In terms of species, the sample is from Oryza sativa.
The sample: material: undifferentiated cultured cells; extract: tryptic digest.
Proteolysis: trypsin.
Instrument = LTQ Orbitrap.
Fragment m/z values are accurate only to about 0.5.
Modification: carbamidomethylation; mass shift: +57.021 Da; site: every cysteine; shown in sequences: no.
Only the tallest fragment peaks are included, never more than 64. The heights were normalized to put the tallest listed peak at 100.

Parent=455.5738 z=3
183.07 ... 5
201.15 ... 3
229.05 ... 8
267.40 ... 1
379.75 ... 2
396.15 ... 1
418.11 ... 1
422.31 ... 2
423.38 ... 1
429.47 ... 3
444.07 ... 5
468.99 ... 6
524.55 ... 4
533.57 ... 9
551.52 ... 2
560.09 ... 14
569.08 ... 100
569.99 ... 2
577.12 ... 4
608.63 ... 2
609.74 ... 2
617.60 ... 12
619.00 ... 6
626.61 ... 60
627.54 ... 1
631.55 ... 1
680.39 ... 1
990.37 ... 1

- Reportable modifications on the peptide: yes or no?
  No, none to report.

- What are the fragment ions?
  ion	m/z
y3	422.31
y4	551.52
y5	680.39
y7^2+	468.99
y8^2+	533.57
y9^2+	569.08
y10^2+	626.61
b2	229.05
b4	429.47
y8-H2O^2+	524.55
y9-H2O^2+	560.09
y10-H2O^2+	617.60
a2	201.15

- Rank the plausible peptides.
  LDAEKQEEFKK
Assignment confidence: 99%

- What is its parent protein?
  Translationally-controlled tumor protein homolog (TCTP, P35681), residues 102 to 112.

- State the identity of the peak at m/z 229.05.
  The signal at m/z 229.05 is annotated b2: the first 2 residues (LD), charge 1+.

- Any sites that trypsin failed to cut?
  2, C-terminal to K5 and K10.